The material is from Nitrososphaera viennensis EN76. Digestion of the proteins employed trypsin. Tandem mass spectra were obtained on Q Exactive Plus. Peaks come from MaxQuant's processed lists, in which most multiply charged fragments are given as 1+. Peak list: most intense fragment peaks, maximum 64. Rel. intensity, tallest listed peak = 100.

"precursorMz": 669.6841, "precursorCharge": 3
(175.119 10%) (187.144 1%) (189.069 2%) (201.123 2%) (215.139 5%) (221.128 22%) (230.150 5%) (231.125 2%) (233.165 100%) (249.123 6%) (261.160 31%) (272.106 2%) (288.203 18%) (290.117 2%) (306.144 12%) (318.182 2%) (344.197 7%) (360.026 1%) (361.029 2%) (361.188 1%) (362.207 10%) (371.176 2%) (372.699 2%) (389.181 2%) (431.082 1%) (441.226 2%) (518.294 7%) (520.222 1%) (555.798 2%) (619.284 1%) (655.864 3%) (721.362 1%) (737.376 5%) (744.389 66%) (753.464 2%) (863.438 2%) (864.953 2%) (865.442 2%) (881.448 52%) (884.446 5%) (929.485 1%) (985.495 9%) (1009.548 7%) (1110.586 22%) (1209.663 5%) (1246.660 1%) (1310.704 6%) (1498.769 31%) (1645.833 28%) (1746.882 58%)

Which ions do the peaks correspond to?
y1 +R 175.119 | y2 +I 288.203 | y4 +TE 518.294 | y6 +PE 744.389 | y6(2+) 372.699 | y7 +H 881.448 | y7(2+) 441.226 | y8 +K 1009.548 | y9 +T 1110.586 | y9(2+) 555.798 | y10 +V 1209.663 | y11 +T 1310.704 | y11(2+) 655.864 | y13 +GM 1498.769 | y14 +F 1645.833 | y15 +T 1746.882 | b2 +FI 261.160 | b3 +T 362.207 | y7-H2O 863.438 | y15-NH3(2+) 865.442 | b3-H2O 344.197 | a2 233.165 | int(IT-CO) 187.144 | int(GM) 189.069 | int(TV) 201.123 | int(IT) 215.139 | int(TF-CO) 221.128 | int(TK) 230.150 | int(TF) 249.123 | int(GMT-H2O) 272.106 | int(GMT) 290.117 | int(TFG) 306.144

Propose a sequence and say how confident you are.
1. FITFGMTVTKHPETEIR (high)